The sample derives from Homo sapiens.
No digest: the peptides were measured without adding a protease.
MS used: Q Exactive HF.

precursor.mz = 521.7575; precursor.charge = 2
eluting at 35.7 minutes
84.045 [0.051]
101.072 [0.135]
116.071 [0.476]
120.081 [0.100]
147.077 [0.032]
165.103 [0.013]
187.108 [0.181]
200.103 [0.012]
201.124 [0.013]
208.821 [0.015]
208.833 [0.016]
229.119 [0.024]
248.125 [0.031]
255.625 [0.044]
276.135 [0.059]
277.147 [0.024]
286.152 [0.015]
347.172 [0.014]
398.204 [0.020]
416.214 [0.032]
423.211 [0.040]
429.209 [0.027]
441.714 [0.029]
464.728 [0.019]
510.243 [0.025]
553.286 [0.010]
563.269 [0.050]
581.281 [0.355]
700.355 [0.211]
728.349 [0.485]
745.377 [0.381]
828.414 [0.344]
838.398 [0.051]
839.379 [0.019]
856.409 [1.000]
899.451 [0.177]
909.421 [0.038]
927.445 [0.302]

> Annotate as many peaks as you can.
116.071,y1 +P
187.108,y2 +A
286.152,b2 +RE
423.211,b3 +H
510.243,b4 +S
255.625,b4 2+
581.281,b5 +A
728.349,b6 +F
856.409,b7 +Q
927.445,b8 +A
563.269,b5-H2O
838.398,b7-H2O
839.379,b7-NH3
553.286,a5
700.355,a6
828.414,a7
899.451,a8
200.103,QA internal
276.135,FQ internal
347.172,AFQ internal
84.045,immonium E-H2O
101.072,immonium Q
120.081,immonium F

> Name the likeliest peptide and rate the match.
  REHSAFQAP: 99%

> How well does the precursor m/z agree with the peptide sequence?
Calculated m/z 521.7569 implies an error of +1.2 ppm.

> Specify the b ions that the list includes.
b2, b3, b4, b5, b6, b7 and b8.

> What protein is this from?
Translocating chain-associated membrane protein 1 (TRAM1, Q15629), residues 324 to 332.

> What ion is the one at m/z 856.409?
Identity of m/z 856.409: b7 - the first 7 residues (REHSAFQ), charge 1+.